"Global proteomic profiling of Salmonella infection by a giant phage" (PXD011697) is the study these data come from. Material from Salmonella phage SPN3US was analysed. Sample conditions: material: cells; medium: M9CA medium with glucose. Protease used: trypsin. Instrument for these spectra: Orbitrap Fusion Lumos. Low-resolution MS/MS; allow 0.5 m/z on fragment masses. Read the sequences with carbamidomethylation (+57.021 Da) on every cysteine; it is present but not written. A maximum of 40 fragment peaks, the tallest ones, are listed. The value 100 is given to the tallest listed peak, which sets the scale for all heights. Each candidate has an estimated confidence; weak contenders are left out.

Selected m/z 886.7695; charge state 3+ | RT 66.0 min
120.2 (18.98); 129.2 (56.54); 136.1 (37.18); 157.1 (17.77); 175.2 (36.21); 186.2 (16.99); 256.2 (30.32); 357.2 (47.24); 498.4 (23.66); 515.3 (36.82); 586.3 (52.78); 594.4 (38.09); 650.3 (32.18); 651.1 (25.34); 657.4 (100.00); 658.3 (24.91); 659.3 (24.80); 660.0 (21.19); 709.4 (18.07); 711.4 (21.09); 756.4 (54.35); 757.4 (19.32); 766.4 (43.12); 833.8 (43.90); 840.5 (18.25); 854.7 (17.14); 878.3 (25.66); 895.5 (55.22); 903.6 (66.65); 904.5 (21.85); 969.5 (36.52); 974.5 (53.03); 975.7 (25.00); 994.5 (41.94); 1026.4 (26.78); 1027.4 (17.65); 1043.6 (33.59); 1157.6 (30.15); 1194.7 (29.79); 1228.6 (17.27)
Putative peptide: SLRPEQEEGKYFGYAFVAAPNER
ID confidence: very strong
Elemental formula: C120H176N32O37
Precursor mass error: -0.3 ppm
Matched intensity: 60%
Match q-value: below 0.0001
From protein: Uncharacterized protein (SPN3US_0115, G5DEK8)
Protein's organism: Salmonella phage
Stretches of unproven order: S1-R3, P4-Q6, K10-F12, G13-Y14, P20-E22
Fragment assignments:
- y1 +R, 175.2
- y4 +PNE, 515.3
- y5 +A, 586.3
- y6 +A, 657.4
- y7 +V, 756.4
- y8 +F, 903.6
- y9 +A, 974.5
- y11 +GY, 1194.7
- b3 +SLR, 357.2
- b6 +PEQ, 711.4
- b7 +E, 840.5
- b8 +E, 969.5
- b9 +G, 1026.4
- b15²⁺, 878.3
- y1-H2O, 157.1
- y17³⁺ or b11-H2O²⁺, 650.3
- imm(F), 120.2
- imm(Y), 136.1
- y6 iso1, 658.3
- y7 iso1, 757.4
- y8 iso1, 904.5
- y9 iso1, 975.7
- b9 iso1, 1027.4